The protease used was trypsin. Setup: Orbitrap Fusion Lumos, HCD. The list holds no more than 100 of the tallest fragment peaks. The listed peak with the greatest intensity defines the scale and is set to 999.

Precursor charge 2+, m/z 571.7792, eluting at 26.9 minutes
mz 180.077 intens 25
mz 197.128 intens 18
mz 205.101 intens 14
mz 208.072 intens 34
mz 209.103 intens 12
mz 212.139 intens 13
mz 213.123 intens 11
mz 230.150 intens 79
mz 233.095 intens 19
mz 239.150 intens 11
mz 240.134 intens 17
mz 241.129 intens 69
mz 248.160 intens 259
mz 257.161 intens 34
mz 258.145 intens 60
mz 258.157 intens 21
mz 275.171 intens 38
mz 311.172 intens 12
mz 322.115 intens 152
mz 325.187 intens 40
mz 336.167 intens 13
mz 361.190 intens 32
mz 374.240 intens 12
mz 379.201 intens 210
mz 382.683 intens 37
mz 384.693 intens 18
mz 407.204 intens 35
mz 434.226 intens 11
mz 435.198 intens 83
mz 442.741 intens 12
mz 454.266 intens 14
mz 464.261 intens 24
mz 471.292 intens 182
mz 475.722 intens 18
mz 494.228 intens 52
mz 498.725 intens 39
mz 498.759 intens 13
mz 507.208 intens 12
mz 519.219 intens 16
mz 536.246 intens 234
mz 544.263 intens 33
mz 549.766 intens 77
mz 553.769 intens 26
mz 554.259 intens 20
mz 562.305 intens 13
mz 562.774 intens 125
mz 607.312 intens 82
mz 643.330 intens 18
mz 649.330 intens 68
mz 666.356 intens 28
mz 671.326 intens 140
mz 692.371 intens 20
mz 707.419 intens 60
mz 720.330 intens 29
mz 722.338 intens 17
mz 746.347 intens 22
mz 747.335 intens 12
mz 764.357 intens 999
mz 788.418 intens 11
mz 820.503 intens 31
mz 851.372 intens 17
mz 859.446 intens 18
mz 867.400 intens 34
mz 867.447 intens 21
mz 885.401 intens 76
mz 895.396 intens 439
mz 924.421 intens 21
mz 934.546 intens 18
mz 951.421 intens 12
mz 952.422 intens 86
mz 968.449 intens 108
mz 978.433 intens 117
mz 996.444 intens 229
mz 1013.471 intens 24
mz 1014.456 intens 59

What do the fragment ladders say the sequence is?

Charge 2+ and m/z 571.7792 put the neutral mass of the precursor at 1141.544 Da.

y series | from C-terminus | start H2O + H+ (19.018):
y2 248.160: +229.142 = maybe K + T; order not shown
y3 379.201: +131.041 = M
y4 494.228: +115.027 = D
y5 607.312: +113.084 = L/I
y6 722.338: +115.026 = D
y7 885.401: +163.063 = Y
From the final y ion to the whole peptide (MH+): 257.15 = maybe E + K, or R + T; order not shown

b ions in order from the N-terminus, measured from a proton (1.007):
b2 258.157: +257.150 = maybe E + K, or R + T; order not shown
b4 536.246: +278.089 = maybe D + Y, or F + M, or M + M(+15.99); order not shown
b5 649.330: +113.084 = L/I
b6 764.357: +115.027 = D
b7 895.396: +131.039 = M
b8 996.444: +101.048 = T
From the last b ion up to MH+ less water: 128.10 = K

So far the sequence reads [gap 257.150]YDLDMTK, with masses in place of the unread parts. Each L may be isoleucine.

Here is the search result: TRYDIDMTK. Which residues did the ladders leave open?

257.150 Da is TR, whose residues add up to 257.149.
The whole peptide comes to 1141.544 Da, against 1141.544 measured.

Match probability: 99%
Annotation: 248.16 is y2, 379.20 is y3, 494.23 is y4, 607.31 is y5, 722.34 is y6, 885.40 is y7, 258.16 is b2, 536.25 is b4, 649.33 is b5, 764.36 is b6, 382.68 is b6²⁺, 895.40 is b7, 996.44 is b8, 498.73 is b8²⁺, 230.15 is y2-H2O, 361.19 is y3-H2O, 241.13 is b2-NH3, 519.22 is b4-NH3, 746.35 is b6-H2O, 747.34 is b6-NH3, 978.43 is b8-H2O, 867.40 is a7, 968.45 is a8, 562.77 is precursor-H2O²⁺, 205.10 is int(MT-CO), 233.10 is int(MT), 435.20 is int(RYD), 507.21 is int(YDID)